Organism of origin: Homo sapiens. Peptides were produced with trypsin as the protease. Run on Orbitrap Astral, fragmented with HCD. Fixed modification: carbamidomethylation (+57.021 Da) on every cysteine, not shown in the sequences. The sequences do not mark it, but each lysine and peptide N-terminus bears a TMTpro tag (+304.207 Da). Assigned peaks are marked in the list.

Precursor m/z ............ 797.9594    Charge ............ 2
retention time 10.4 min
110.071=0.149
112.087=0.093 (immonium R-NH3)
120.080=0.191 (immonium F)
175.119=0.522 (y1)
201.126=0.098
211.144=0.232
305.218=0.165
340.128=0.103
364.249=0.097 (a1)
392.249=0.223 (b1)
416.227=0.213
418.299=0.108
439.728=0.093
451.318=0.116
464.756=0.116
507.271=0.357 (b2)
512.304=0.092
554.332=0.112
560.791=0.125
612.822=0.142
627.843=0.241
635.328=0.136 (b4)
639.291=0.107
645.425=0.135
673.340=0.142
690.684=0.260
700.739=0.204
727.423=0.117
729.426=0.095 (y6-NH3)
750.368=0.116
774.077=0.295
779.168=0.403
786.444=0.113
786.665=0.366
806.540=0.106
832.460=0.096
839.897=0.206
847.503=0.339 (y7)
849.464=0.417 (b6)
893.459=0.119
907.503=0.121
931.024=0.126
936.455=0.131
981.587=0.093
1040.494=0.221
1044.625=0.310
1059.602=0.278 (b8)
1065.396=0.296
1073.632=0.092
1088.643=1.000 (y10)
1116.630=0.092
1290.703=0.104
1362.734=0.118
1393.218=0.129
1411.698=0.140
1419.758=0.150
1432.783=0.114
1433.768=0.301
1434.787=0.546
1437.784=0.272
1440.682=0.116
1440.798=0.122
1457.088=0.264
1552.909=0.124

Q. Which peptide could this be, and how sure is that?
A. SDAGITPLFLTR (prob. 0.99)

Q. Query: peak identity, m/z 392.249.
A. m/z 392.249 = b1; the first residue (S), charge 1+.

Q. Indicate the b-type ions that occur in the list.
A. b1, b2, b4, b6 and b8.

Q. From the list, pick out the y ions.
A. y1, y7 and y10.